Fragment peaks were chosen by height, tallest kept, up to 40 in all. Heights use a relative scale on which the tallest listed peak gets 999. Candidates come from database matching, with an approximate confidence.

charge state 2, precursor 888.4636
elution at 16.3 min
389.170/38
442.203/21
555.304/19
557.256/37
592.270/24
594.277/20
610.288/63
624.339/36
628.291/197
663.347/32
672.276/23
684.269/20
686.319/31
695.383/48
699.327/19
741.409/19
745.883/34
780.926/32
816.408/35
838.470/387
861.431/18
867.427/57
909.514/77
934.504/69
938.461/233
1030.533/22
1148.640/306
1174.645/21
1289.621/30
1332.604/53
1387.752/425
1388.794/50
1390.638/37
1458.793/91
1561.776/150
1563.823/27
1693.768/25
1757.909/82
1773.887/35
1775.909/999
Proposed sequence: SETAPAAPAAAPPAEKTPV
Probability: 90%
Could also be: none
Modifications: none
Formula: C78H126N20O27
Calculated mass: 1774.9101 Da
Mass error: +1.4 ppm
Intensity explained: 80%
Bond coverage: 8 of 18
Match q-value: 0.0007
Residues whose order the peaks leave open: S1-T3, P5-A6, P8-A10, P13-T17, P18-V19
Interpreted peaks:
ion	m/z
y7	741.409
y8	838.470
y9	909.514
y12	1148.640
y15	1387.752
y16	1458.793
b4	389.170
b6	557.256
b7	628.291
b10	867.427
b11	938.461
b17	1561.776
y5-H2O	555.304
b7-H2O	610.288
prec	1775.909
internal-PPAEKT	624.339

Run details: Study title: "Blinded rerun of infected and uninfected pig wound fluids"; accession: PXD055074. The sample was taken from Sus scrofa domesticus. Conditions of this sample: material: wound fluid from dressing; time: 24 hours post infection (day 1); extract: endogenous peptides (30 kDa filtrate). The protease used was trypsin. Instrument used: timsTOF HT.